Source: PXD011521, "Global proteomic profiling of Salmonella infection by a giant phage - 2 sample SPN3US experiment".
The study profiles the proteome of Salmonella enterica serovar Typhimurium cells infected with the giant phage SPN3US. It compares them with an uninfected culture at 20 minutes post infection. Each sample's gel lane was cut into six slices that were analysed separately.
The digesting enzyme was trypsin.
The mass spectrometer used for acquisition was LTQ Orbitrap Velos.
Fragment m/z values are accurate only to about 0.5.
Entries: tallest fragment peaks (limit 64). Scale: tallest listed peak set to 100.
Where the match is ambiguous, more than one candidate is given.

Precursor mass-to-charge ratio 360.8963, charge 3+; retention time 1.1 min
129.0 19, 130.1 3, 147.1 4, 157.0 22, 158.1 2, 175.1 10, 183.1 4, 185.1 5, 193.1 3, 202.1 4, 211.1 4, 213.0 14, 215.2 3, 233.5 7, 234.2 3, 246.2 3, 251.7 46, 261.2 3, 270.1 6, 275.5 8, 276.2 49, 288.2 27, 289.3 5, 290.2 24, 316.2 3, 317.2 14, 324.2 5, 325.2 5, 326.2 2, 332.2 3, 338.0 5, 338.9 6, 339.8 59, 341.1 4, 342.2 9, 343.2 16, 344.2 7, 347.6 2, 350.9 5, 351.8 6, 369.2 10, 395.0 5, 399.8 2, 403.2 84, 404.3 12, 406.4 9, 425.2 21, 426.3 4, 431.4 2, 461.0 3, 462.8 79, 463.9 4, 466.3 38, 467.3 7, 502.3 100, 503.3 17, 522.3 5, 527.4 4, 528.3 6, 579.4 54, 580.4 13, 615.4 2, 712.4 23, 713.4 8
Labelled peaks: 175.1 y(1) +R; 288.2 y(2) +L; 403.2 y(3) +D; 502.3 y(4) +V; 251.7 y(4)²⁺; 615.4 y(5) +I; 712.4 y(6) +P; 406.4 y(7)²⁺ +V; 462.8 y(8)²⁺ +I; 157.0 b(2) +GV; 369.2 b(4) +IV; 466.3 b(5) +P; 579.4 b(6) +I; 290.2 b(6)²⁺; 339.8 b(7)²⁺ +V; 129.0 a(2); 404.3 y(3)+i; 467.3 b(5)+i; 503.3 y(4)+i; 580.4 b(6)+i; 713.4 y(6)+i
Putative peptide: GVIVPIVDLR (very strong, 99%)
Chemical formula: C50H89N13O13
Monoisotopic mass: 1079.6703 Da
Mass error: -3.0 ppm
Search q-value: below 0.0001
Neutral mass: 1079.667 Da
Order not fixed by the main ion series: G1-V2